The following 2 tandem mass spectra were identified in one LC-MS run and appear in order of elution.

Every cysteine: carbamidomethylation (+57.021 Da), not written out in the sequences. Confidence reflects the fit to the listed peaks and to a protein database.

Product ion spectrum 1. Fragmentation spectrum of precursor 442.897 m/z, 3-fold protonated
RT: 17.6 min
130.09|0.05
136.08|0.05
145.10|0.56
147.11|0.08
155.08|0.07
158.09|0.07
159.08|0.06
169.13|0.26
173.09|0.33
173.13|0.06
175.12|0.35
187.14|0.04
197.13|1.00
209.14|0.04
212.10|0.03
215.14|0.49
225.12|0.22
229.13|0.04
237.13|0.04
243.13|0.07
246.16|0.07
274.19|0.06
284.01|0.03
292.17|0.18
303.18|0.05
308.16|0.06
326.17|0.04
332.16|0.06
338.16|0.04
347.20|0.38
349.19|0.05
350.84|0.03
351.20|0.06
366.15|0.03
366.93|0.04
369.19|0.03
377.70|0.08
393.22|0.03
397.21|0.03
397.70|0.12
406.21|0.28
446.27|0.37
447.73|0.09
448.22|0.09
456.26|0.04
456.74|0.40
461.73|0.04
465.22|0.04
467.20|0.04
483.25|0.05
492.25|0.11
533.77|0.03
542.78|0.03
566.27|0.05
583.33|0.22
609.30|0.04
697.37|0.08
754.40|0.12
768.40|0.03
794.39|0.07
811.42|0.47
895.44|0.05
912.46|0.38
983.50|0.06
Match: [Acetyl]-SLTATGGNHVTAR (0.99)
Explained peaks:
130.09|0.05 "?"
136.08|0.05 "?"
145.10|0.56 "int. TA-28"
147.11|0.08 "?"
155.08|0.07 "int. TA-18"
158.09|0.07 "y1-17"
159.08|0.06 "int. TG"
169.13|0.26 "?"
173.09|0.33 "int. TA"
173.13|0.06 "?"
175.12|0.35 "y1"
187.14|0.04 "?"
197.13|1.00 "?"
209.14|0.04 "int. HV-28"
212.10|0.03 "?"
215.14|0.49 "a2"
225.12|0.22 "b2-18"
229.13|0.04 "y2-17"
237.13|0.04 "int. HV"
243.13|0.07 "b2"
246.16|0.07 "y2"
274.19|0.06 "?"
284.01|0.03 "?"
292.17|0.18 "y5^2+"
303.18|0.05 "?"
308.16|0.06 "?"
326.17|0.04 "b3-18"
332.16|0.06 "?"
338.16|0.04 "?"
347.20|0.38 "y3"
349.19|0.05 "y6^2+"
350.84|0.03 "?"
351.20|0.06 "?"
366.15|0.03 "int. GGNH"
366.93|0.04 "?"
369.19|0.03 "y7-17^2+"
377.70|0.08 "y7^2+"
393.22|0.03 "?"
397.21|0.03 "b4-18"
397.70|0.12 "y8-17^2+"
406.21|0.28 "y8^2+"
446.27|0.37 "y4"
447.73|0.09 "y9-18^2+"
448.22|0.09 "y9-17^2+"
456.26|0.04 "?"
456.74|0.40 "y9^2+"
461.73|0.04 "?"
465.22|0.04 "?"
467.20|0.04 "?"
483.25|0.05 "y10-18^2+"
492.25|0.11 "y10^2+"
533.77|0.03 "y11-18^2+"
542.78|0.03 "y11^2+"
566.27|0.05 "?"
583.33|0.22 "y5"
609.30|0.04 "?"
697.37|0.08 "y6"
754.40|0.12 "y7"
768.40|0.03 "?"
794.39|0.07 "y8-17"
811.42|0.47 "y8"
895.44|0.05 "y9-17"
912.46|0.38 "y9"
983.50|0.06 "y10"

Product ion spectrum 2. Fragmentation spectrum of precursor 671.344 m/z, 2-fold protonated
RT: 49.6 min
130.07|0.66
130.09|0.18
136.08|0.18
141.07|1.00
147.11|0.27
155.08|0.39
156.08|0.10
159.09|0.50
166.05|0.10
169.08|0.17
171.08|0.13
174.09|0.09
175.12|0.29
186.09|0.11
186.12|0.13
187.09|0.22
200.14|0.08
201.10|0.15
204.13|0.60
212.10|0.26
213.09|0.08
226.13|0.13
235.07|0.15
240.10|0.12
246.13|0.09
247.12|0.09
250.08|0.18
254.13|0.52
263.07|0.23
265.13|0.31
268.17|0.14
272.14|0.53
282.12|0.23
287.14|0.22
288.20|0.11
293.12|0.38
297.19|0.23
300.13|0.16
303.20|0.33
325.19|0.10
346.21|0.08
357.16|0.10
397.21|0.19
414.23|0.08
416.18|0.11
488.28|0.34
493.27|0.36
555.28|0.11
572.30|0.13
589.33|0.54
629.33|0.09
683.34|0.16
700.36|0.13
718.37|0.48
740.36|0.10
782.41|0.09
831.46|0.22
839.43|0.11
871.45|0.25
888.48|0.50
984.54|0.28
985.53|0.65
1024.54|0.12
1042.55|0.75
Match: [Acetyl]-AWGPGLETGQVGK (0.99)
Explained peaks:
130.07|0.66 "?"
130.09|0.18 "y1-17"
136.08|0.18 "?"
141.07|1.00 "?"
147.11|0.27 "y1"
155.08|0.39 "int. GP"
156.08|0.10 "?"
159.09|0.50 "Imm-W"
166.05|0.10 "?"
169.08|0.17 "?"
171.08|0.13 "?"
174.09|0.09 "?"
175.12|0.29 "?"
186.09|0.11 "int. GQ"
186.12|0.13 "y2-18"
187.09|0.22 "?"
200.14|0.08 "?"
201.10|0.15 "?"
204.13|0.60 "y2"
212.10|0.26 "int. GPG"
213.09|0.08 "?"
226.13|0.13 "?"
235.07|0.15 "?"
240.10|0.12 "?"
246.13|0.09 "?"
247.12|0.09 "?"
250.08|0.18 "?"
254.13|0.52 "?"
263.07|0.23 "?"
265.13|0.31 "?"
268.17|0.14 "int. PGL"
272.14|0.53 "a2"
282.12|0.23 "b2-18"
287.14|0.22 "int. TGQ"
288.20|0.11 "?"
293.12|0.38 "?"
297.19|0.23 "?"
300.13|0.16 "b2"
303.20|0.33 "y3"
325.19|0.10 "int. GPGL"
346.21|0.08 "?"
357.16|0.10 "b3"
397.21|0.19 "int. PGLE"
414.23|0.08 "y4-17"
416.18|0.11 "int. ETGQ"
488.28|0.34 "y5"
493.27|0.36 "y10^2+"
555.28|0.11 "int. PGLETG"
572.30|0.13 "y6-17"
589.33|0.54 "y6"
629.33|0.09 "?"
683.34|0.16 "?"
700.36|0.13 "y7-18"
718.37|0.48 "y7"
740.36|0.10 "?"
782.41|0.09 "?"
831.46|0.22 "y8"
839.43|0.11 "?"
871.45|0.25 "y9-17"
888.48|0.50 "y9"
984.54|0.28 "?"
985.53|0.65 "y10"
1024.54|0.12 "y11-18"
1042.55|0.75 "y11"

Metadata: Sample source (organism): Homo sapiens. Sample conditions: clinical group: histologically normal; time: fetal; material: heart; extract: SDS-PAGE gel protein fractionation; method: gel fractionation, LTQ Orbitrap Velos; fraction: 05. The peptides result from digestion with trypsin. Frag. method: HCD.